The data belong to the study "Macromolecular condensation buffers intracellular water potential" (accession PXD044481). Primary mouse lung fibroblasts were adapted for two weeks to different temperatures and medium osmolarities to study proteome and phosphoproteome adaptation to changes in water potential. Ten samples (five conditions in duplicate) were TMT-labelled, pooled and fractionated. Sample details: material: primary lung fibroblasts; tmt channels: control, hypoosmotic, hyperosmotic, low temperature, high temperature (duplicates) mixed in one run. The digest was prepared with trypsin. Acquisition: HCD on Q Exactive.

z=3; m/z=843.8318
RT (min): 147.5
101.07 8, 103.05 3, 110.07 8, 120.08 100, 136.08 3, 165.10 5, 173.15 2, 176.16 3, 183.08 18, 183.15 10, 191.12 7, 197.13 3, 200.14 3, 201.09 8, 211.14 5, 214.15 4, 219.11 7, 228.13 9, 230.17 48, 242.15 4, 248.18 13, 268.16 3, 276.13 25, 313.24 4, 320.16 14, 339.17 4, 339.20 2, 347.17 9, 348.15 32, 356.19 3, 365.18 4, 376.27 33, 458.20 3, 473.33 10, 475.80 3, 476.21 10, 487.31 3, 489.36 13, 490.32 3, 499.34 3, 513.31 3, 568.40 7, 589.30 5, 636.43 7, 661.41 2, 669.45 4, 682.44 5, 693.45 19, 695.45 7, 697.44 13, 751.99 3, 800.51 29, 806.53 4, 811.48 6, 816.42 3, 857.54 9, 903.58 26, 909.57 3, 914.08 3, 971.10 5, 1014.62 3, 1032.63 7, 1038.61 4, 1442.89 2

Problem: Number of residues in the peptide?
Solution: Length: 18 residues.

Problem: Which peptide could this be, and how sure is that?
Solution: (+42.01)-SAFQINLNPLK(+229.16)EPLGFIK(+229.16)
Est. probability: 0.99
Alternative assignments: none

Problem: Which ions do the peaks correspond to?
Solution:
101.07 imm(Q)
120.08 imm(F)
183.08 b2-H2O
183.15 internal PL-CO
191.12 internal AF-CO
200.14 internal IN-CO
201.09 b2
211.14 internal PL
214.15 internal QI-CO
219.11 internal AF
228.13 internal IN
230.17 intact tag
242.15 internal QI
268.16 internal PLG
276.13 internal FQ
320.16 a3
347.17 internal AFQ
348.15 b3
356.19 internal QIN
376.27 y1
458.20 b4-H2O
476.21 b4
487.31 internal K(+229.16)E
489.36 y2
568.40 internal PLK(+229.16)
589.30 b5
636.43 y3
682.44 internal NPLK(+229.16)
693.45 y4
695.45 y8 2+
697.44 internal PLK(+229.16)E
751.99 y9 2+
800.51 y10 2+
806.53 y5
816.42 b7
857.54 y11 2+
903.58 y6
914.08 y12 2+
971.10 y13 2+
1014.62 y7-H2O
1032.63 y7

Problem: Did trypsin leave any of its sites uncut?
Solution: After K11; 1 in total.

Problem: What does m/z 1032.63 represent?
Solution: mz=1032.63; ion=y7; description=the last 7 residues (EPLGFIK), charge 1+

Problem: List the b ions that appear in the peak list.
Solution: b2, b3, b4, b5 and b7.